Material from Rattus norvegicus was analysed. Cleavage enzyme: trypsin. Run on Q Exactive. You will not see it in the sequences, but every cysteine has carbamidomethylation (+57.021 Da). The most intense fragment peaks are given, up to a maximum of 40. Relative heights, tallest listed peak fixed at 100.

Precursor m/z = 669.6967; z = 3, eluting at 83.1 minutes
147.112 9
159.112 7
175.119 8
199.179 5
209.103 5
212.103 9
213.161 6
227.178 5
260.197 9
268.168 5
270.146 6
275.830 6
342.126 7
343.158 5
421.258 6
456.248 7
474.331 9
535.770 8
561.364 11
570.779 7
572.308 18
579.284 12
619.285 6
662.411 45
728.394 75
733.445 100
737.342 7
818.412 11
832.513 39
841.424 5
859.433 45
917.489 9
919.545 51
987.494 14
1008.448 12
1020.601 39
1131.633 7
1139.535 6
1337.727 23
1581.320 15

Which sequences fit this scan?
KPTGSTVGMQTSVATSTLLK
Assignment confidence: 0.99

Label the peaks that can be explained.
147.112 (y1) | 260.197 (y2) | 474.331 (y4) | 535.770 (b11-H2O^2) | 561.364 (y5) | 572.308 (b6) | 579.284 (b12-H2O^2) | 662.411 (y6) | 728.394 (b8) | 733.445 (y7) | 832.513 (y8) | 841.424 (b9-H2O) | 859.433 (b9) | 919.545 (y9) | 987.494 (b10) | 1020.601 (y10) | 1131.633 (y11-NH3)

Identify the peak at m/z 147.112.
Identity of m/z 147.112: y1 - the last residue (K), charge 1+.

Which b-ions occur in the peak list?
b6, b8, b9 and b10.

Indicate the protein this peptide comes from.
Diphosphomevalonate decarboxylase (Mvd, Q62967), residues 208 to 227.

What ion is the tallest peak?
The signal at m/z 733.445 corresponds to y7, namely the last 7 residues (ATSTLLK), charge 1+.